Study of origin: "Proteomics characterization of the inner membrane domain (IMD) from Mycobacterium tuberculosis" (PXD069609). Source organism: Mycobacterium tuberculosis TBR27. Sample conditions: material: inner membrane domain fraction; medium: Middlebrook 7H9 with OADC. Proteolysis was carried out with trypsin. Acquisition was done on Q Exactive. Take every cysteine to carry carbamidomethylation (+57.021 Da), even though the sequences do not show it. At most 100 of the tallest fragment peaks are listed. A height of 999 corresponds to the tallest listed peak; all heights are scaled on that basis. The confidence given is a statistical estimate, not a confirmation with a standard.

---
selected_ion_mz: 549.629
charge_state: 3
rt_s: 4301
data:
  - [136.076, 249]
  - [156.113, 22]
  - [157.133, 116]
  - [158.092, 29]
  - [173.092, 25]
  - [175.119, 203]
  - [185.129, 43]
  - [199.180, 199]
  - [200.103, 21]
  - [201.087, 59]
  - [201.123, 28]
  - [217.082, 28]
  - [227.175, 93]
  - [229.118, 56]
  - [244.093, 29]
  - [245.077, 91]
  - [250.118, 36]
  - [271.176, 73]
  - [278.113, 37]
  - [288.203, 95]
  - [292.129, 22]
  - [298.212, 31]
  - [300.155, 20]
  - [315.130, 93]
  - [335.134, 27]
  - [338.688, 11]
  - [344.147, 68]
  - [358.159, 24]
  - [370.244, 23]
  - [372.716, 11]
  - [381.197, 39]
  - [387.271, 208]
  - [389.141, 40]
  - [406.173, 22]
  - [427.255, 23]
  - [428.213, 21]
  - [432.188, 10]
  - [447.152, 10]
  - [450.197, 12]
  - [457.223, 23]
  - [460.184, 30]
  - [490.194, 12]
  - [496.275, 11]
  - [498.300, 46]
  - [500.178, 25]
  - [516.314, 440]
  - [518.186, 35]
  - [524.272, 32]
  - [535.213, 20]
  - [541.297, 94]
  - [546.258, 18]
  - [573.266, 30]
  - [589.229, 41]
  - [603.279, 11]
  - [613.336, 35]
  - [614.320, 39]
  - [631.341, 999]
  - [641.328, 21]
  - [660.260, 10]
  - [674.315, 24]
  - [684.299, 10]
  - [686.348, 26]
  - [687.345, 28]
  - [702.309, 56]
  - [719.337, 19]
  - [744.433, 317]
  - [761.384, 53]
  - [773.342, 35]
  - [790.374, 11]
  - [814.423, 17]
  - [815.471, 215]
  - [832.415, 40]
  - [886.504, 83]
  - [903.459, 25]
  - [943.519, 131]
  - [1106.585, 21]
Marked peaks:
m/z 175.119: y1
m/z 288.203: y2
m/z 387.271: y3
m/z 516.314: y4
m/z 631.341: y5
m/z 744.433: y6
m/z 372.716: y6^2
m/z 815.471: y7
m/z 886.504: y8
m/z 943.519: y9
m/z 1106.585: y10
m/z 227.175: b2
m/z 298.212: b3
m/z 427.255: b4
m/z 541.297: b5
m/z 761.384: b7
m/z 832.415: b8
m/z 903.459: b9
m/z 158.092: y1-NH3
m/z 271.176: y2-NH3
m/z 370.244: y3-NH3
m/z 498.300: y4-H2O
m/z 613.336: y5-H2O
m/z 614.320: y5-NH3
m/z 524.272: b5-NH3
m/z 686.348: b6-H2O
m/z 199.180: a2
m/z 157.133: LA-CO internal
m/z 173.092: AE-CO internal
m/z 185.129: LA internal
m/z 200.103: GAA internal
m/z 201.087: AE internal
m/z 201.123: ID-CO internal
m/z 217.082: DE-CO internal
m/z 229.118: ID internal
m/z 244.093: EN internal
m/z 245.077: DE internal
m/z 250.118: NY-CO internal
m/z 278.113: NY internal
m/z 292.129: YGA internal
m/z 300.155: AID internal
m/z 315.130: AEN internal
m/z 335.134: NYG internal
m/z 344.147: DEV internal
m/z 358.159: IDE internal
m/z 406.173: NYGA internal
m/z 428.213: LAEN internal
m/z 457.223: IDEV internal
m/z 136.076: imm Y
Peptide candidates:
#1 LLAENYGAAIDEVLR [99%]
Explained intensity: 89%
Cleavages seen: 13 of 14
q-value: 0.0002
From protein: Large ribosomal subunit protein uL1 (rplA, P9WHC7)
Protein's organism: Mycobacterium tuberculosis
Measured neutral mass: 1645.865 Da
Residues whose order the peaks leave open: none